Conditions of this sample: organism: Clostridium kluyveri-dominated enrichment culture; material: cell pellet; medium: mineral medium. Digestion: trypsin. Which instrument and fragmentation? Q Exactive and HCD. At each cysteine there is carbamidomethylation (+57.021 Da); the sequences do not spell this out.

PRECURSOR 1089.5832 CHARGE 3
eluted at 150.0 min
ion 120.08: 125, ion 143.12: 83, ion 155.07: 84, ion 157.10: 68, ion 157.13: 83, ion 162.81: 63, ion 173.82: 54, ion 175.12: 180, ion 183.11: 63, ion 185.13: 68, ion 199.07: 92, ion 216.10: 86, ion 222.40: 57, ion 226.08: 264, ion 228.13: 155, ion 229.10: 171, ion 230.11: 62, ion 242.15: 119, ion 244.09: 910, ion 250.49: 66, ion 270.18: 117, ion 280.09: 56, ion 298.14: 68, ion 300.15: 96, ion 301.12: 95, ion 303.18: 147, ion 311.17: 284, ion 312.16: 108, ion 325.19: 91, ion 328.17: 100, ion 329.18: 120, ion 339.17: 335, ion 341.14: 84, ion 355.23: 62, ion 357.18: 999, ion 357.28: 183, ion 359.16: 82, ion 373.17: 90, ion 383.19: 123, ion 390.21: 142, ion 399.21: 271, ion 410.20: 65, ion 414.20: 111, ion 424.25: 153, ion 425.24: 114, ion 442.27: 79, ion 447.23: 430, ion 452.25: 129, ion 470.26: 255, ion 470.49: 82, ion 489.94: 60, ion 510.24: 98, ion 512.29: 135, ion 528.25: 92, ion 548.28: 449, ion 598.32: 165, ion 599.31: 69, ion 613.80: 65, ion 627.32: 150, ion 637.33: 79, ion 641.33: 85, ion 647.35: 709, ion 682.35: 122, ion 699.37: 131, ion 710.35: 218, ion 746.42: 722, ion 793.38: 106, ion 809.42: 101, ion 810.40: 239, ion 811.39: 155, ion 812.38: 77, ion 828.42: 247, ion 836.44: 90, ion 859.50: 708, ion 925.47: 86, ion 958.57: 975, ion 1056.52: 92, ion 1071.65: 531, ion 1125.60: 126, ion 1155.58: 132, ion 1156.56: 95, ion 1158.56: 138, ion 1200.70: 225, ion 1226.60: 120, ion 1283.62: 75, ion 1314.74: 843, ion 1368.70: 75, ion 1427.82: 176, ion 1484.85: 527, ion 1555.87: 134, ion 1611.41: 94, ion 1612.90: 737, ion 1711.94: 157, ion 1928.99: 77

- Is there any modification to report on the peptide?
  Modifications to report: none.

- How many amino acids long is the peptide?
  Length: 32 residues.

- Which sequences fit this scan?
  #1 ENIIQTEPMVAIDTVGAGINEIVIVVTGSGAR, 0.99

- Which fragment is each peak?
  157.10 is int. VG; 157.13 is int. AI-CO; 175.12 is y1; 185.13 is int. AI; 216.10 is a2; 226.08 is b2-H2O; 228.13 is int. NI; 229.10 is int. PM; 230.11 is int. QT; 242.15 is int. IQ; 244.09 is b2; 300.15 is int. AID; 303.18 is y3; 328.17 is int. PMV; 329.18 is a3; 339.17 is b3-H2O; 341.14 is int. QTE-H2O; 355.23 is int. IIQ; 357.18 is b3; 359.16 is int. QTE; 373.17 is int. DTVG; 390.21 is y4; 399.21 is int. PMVA; 414.20 is int. GINE; 442.27 is a4; 447.23 is y5; 452.25 is b4-H2O; 470.26 is b4; 512.29 is int. PMVAI; 548.28 is y6; 598.32 is b5; 627.32 is int. PMVAID; 647.35 is y7; 699.37 is b6; 746.42 is y8; 810.40 is b7-H2O; 811.39 is b7-NH3; 828.42 is b7; 859.50 is y9; 925.47 is b8; 958.57 is y10; 1056.52 is b9; 1071.65 is y11; 1155.58 is b10; 1200.70 is y12; 1226.60 is b11; 1314.74 is y13; 1427.82 is y14; 1484.85 is y15; 1555.87 is y16; 1612.90 is y17

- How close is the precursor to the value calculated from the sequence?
  The theoretical value, m/z 1089.5815, yields a relative error of +1.5 ppm.

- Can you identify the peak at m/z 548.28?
  The peak at m/z 548.28 is the ion y6, which here means the last 6 residues (TGSGAR), charge 1+.

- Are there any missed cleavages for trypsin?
  The peptide contains none.

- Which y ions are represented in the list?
  y1, y3, y4, y5, y6, y7, y8, y9, y10, y11, y12, y13, y14, y15, y16 and y17.